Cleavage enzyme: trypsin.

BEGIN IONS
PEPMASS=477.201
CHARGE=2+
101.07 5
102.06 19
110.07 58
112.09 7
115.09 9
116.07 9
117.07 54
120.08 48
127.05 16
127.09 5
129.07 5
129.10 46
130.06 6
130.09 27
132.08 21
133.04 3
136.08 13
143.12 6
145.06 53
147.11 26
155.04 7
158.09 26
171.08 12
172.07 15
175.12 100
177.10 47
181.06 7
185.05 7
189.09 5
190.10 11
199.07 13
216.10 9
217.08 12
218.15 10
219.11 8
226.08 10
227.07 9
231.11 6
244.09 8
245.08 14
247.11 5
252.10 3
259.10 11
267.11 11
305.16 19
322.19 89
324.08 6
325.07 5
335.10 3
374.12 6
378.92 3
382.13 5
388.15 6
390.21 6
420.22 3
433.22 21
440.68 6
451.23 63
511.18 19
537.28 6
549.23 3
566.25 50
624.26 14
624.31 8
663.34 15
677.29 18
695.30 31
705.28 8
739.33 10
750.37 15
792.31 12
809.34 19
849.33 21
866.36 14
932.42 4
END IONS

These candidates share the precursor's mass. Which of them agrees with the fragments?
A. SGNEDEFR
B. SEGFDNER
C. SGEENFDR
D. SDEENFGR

A (SGNEDEFR). Matching the b and y ions to the spectrum gives 10 for A, 3 for B, 4 for C and 2 for D.

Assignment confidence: 99%
Ion assignments:
| m/z | ion |
|---|---|
| 102.06 | imm(E) |
| 112.09 | imm(R-NH3) |
| 117.07 | a2 |
| 120.08 | imm(F) |
| 127.05 | b2-H2O |
| 145.06 | b2 |
| 158.09 | y1-NH3 |
| 172.07 | int GN |
| 175.12 | y1 |
| 216.10 | int NE-CO |
| 217.08 | int ED-CO |
| 226.08 | int NE-H2O |
| 227.07 | int ED-H2O |
| 244.09 | int NE |
| 245.08 | int ED |
| 259.10 | b3 |
| 305.16 | y2-NH3 |
| 322.19 | y2 |
| 374.12 | int EDE |
| 388.15 | b4 |
| 433.22 | y3-H2O |
| 451.23 | y3 |
| 549.23 | y4-NH3 |
| 566.25 | y4 |
| 677.29 | y5-H2O |
| 695.30 | y5 |
| 792.31 | y6-NH3 |
| 809.34 | y6 |
| 849.33 | y7-NH3 |
| 866.36 | y7 |